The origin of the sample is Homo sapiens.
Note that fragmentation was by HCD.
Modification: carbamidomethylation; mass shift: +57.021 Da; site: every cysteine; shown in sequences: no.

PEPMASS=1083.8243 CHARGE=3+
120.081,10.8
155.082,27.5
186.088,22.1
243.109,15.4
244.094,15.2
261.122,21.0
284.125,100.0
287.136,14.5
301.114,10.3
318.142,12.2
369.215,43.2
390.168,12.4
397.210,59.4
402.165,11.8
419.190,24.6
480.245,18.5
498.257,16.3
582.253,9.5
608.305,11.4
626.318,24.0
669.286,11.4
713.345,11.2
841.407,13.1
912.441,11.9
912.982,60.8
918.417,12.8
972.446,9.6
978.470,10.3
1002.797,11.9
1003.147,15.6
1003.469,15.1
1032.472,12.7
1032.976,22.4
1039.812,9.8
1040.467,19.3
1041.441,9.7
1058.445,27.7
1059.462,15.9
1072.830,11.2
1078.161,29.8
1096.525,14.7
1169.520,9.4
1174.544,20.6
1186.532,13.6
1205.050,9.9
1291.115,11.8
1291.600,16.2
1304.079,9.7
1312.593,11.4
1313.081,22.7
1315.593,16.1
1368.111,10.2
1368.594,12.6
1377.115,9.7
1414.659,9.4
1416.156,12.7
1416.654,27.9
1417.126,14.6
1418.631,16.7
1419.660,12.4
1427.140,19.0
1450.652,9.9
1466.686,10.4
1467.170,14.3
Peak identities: 120.081 imm(F); 155.082 b2; 186.088 int(GQ); 243.109 y2-H2O; 244.094 y2-NH3; 261.122 y2; 284.125 b3; 287.136 int(SQA); 301.114 y3-NH3; 318.142 y3; 369.215 a4; 390.168 int(PYE); 397.210 b4; 402.165 y4-NH3; 419.190 y4; 480.245 b5-H2O; 498.257 b5; 582.253 y5; 608.305 b6-H2O; 626.318 b6; 669.286 y6; 713.345 b7; 841.407 b8; 912.441 b9; 918.417 b16^2+; 1032.472 b18^2+; 1032.976 b18^2+ 13C; 1058.445 y9; 1078.161 precursor-NH3^3+; 1096.525 b19^2+; 1169.520 y19^2+; 1174.544 b11; 1186.532 y10; 1205.050 y20^2+; 1291.115 b22^2+; 1304.079 y22-NH3^2+; 1312.593 y22^2+; 1315.593 y11; 1368.111 y23-NH3^2+; 1414.659 y12; 1416.156 b24^2+; 1416.654 b24^2+ 13C; 1418.631 y24-NH3^2+; 1427.140 y24^2+; 1450.652 b13; 1466.686 b25^2+
Assignment: PGEITQSQAFDFEFTHVEKPYESYTGQN, probability 99%
Modified residues: none; Calculated monoisotopic mass: 3248.4575 Da; Backbone bonds with an ion: 19 of 27; Protein match: Vacuolar protein sorting-associated protein 26B (VPS26B, Q4G0F5); Taxon: Homo sapiens; Order taken from the database: P1-G2, F10-D11, F12-E13, F14-H16, P20-E22, Q27-N28